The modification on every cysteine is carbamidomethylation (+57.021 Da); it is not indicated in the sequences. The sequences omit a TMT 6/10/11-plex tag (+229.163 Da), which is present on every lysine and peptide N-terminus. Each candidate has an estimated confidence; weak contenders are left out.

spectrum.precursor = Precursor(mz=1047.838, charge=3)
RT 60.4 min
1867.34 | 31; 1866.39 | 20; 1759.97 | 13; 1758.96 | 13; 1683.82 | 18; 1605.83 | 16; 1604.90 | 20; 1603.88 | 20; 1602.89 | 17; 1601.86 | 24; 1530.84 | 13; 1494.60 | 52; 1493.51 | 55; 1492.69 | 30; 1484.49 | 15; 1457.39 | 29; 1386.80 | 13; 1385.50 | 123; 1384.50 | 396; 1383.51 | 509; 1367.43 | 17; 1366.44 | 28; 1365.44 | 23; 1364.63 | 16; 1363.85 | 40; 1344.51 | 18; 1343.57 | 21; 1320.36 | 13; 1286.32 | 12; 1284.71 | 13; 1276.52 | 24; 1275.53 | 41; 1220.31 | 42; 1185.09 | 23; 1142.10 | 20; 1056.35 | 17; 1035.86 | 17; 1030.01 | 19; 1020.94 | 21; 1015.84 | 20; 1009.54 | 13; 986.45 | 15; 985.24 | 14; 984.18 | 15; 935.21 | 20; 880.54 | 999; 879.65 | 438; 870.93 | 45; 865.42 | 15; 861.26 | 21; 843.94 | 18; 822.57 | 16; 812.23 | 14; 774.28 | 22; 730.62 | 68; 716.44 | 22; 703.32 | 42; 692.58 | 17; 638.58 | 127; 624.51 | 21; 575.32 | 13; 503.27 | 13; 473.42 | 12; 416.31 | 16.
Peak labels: {"1383.51": "y14", "1220.31": "y23^2+", "1363.85": "y26^2+ +SAE", "703.32": "b4", "774.28": "b5 +A", "861.26": "b6 +S", "638.58": "b8^2+ +GK", "730.62": "b10^2+ +PS", "879.65": "b13^2+ +PSD", "1365.44": "y14-H2O", "1366.44": "y14-NH3", "870.93": "b13-H2O^2+", "1367.43": "y14-NH3 isotope", "1384.50": "y14 isotope"}
Possible sequences:
1. WSAEASGKPSPSDPGSGTATMMNSSSR, almost certain
Modified residues: only the fixed ones; Elemental formula: C124[13C]8H211N35[15N]2O47S2; Theoretical neutral mass: 3140.4909 Da; Matched intensity: 47%; Backbone bonds with an ion: 7 of 26; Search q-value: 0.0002; Protein match: Transport and Golgi organization protein 1 homolog (MIA3, Q5JRA6); Organism: Homo sapiens; Neutral mass: 3140.492 Da; Order taken from the database: S2-E4, G7-K8, P9-S10, P11-D13, P14-R27

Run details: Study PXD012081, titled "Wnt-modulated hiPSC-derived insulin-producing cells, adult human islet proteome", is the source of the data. Sample organism: Homo sapiens. Recorded for this sample: run type: fraction series; material: hiPSC-derived pancreatic endocrine cells and adult pancreatic islets (mixed in TMT pool); extract: basic pH reversed-phase peptide fraction. Proteins were proteolysed with trypsin. The peptide ions were fragmented by CID; the mass spectrometer was Orbitrap Fusion. Fragment tolerance: 0.5 m/z.